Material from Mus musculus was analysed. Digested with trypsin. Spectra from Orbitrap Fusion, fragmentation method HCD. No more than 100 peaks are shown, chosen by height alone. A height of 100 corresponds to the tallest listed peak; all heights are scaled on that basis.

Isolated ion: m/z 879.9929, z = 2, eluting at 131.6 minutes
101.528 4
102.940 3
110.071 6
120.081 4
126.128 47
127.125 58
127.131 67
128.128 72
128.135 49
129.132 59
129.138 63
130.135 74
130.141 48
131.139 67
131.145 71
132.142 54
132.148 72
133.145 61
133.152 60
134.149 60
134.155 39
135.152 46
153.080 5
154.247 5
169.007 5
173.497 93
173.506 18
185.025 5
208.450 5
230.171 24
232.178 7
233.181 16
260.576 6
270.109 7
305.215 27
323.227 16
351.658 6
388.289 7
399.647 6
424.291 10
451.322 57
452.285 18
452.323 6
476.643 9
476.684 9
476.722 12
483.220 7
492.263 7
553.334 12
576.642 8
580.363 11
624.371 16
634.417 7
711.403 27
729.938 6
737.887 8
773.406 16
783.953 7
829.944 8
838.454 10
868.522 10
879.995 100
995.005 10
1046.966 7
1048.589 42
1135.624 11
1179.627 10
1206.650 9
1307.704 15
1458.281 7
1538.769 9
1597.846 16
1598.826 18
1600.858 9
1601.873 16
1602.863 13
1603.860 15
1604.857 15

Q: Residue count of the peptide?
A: It contains 10 residues.

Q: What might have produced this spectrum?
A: {"[TMTpro]-FTASPLEEEK[TMTpro]": 0.99}

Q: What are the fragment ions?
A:
- 120.081: Imm-F
- 126.128: tag reporter
- 127.125: tag reporter
- 127.131: tag reporter
- 128.128: tag reporter
- 128.135: tag reporter
- 129.132: tag reporter
- 129.138: tag reporter
- 130.135: tag reporter
- 130.141: tag reporter
- 131.139: tag reporter
- 131.145: tag reporter
- 132.142: tag reporter
- 132.148: tag reporter
- 133.145: tag reporter
- 133.152: tag reporter
- 134.149: tag reporter
- 134.155: tag reporter
- 135.152: tag reporter
- 305.215: tag ion
- 424.291: a1
- 451.322: y1
- 452.285: b1
- 452.323: y1 M+1
- 553.334: b2
- 580.363: y2
- 624.371: b3
- 711.403: b4
- 838.454: y4
- 879.995: parent++
- 1048.589: y6
- 1135.624: y7
- 1179.627: b8
- 1206.650: y8
- 1307.704: y9

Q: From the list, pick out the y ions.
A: y1, y2, y4, y6, y7, y8 and y9.

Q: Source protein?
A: Biliverdin reductase A (Blvra, Q9CY64), residues 151 to 160.

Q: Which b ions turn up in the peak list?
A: b1, b2, b3, b4 and b8.